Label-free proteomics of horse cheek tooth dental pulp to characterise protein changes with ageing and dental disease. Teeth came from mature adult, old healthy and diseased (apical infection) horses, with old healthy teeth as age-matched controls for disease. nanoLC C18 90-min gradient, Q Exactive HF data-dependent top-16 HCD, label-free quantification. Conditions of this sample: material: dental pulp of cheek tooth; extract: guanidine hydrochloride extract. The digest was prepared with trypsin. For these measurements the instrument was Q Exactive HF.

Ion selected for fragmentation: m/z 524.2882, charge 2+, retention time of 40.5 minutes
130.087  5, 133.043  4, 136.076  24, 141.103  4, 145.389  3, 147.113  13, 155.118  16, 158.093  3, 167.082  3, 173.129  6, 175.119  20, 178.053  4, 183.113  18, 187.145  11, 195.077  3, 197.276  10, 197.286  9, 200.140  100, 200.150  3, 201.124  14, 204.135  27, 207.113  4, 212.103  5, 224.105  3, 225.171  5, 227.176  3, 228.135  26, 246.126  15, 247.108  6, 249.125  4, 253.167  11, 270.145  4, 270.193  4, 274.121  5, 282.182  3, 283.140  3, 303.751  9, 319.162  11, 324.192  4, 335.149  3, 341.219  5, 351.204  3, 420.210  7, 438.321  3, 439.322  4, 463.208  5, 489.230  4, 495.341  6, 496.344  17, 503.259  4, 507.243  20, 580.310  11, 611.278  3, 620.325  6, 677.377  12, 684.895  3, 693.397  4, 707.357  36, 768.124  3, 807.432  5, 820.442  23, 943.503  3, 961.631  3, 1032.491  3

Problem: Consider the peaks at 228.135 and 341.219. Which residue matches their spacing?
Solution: The match is leucine or isoleucine (L/I): gap 113.084, residue mass 113.084.

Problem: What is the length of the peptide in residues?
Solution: 10 amino acid residues.

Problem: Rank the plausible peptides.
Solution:
#1 NLISISTDGK | confident

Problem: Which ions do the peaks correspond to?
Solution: y1-NH3 = 130.087; y1 = 147.113; internal IS-CO = 173.129; internal IS-H2O = 183.113; a2 = 200.140; internal IS = 201.124; y2 = 204.135; internal LI = 227.176; b2 = 228.135; y3 = 319.162; b3-NH3 = 324.192; b3 = 341.219; y4 = 420.210; y5-H2O = 489.230; y5 = 507.243; y6 = 620.325; y7 = 707.357; y8 = 820.442

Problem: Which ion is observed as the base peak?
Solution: For m/z 200.140, the assignment is a2: the first 2 residues (NL), charge 1+, minus CO.

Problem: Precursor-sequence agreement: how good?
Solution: m/z (calc) = 524.2877; error = +1.0 ppm.

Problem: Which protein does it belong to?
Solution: Cytoplasmic dynein 1 intermediate chain 2 (DYNC1I2, F6WDD0), residues 409 to 418; the same sequence is also encoded elsewhere (other genes: 1).

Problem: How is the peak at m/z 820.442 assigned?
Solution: The ion observed at m/z 820.442 is y8. It represents the last 8 residues (ISISTDGK), charge 1+.